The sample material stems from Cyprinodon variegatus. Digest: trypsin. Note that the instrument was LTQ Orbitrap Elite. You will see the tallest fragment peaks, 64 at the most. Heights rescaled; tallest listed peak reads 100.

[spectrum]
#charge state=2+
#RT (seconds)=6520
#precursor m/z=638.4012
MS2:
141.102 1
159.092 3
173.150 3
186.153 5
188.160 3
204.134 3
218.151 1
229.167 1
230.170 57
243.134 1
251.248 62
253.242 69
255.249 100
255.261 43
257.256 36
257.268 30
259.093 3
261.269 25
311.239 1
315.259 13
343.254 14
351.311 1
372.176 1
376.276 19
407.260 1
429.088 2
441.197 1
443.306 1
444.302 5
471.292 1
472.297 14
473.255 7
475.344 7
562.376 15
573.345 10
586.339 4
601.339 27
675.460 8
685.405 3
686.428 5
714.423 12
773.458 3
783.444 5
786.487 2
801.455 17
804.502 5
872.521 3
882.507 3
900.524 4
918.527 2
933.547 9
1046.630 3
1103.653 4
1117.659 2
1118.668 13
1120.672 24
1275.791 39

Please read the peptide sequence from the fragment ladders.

From precursor m/z 638.4012 and charge 2+, the neutral mass comes to 1274.788 Da.

From the C-terminus, the y series, with water plus one proton (19.018) as its origin:
y1 376.276: +357.258 = K(+229.16)
y2 475.344: +99.068 = V
y3 562.376: +87.032 = S
y4 675.460: +113.084 = L/I
y5 804.502: +129.042 = E
y6 933.547: +129.045 = E
Delta (MH+ - last y): 342.25 = L/I with the terminal +229.16

b ions: N-terminus first, starting mass one proton (1.007):
b1 343.254: +342.247 = L/I with the terminal +229.16
b2 472.297: +129.043 = E
b3 601.339: +129.042 = E
b4 714.423: +113.084 = L/I
b5 801.455: +87.032 = S
b6 900.524: +99.069 = V
From the last b ion up to MH+ less water: 357.26 = K(+229.16)

Answer: the peptide is (+229.16)-LEELSVK(+229.16), with calculated mass 1274.785 Da. These steps cannot tell L from I.

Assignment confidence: confident
Labelled peaks:
230.170  cleaved tag
1275.791  p
601.339  b3
376.276  y1
801.455  b5
562.376  y3
472.297  b2
343.254  b1
315.259  a1
714.423  b4
573.345  a3
933.547  y6
675.460  y4
475.344  y2
444.302  a2
783.444  b5-H2O
686.428  a4
804.502  y5
900.524  b6
773.458  a5
882.507  b6-H2O
786.487  y5-H2O
372.176  int. EEL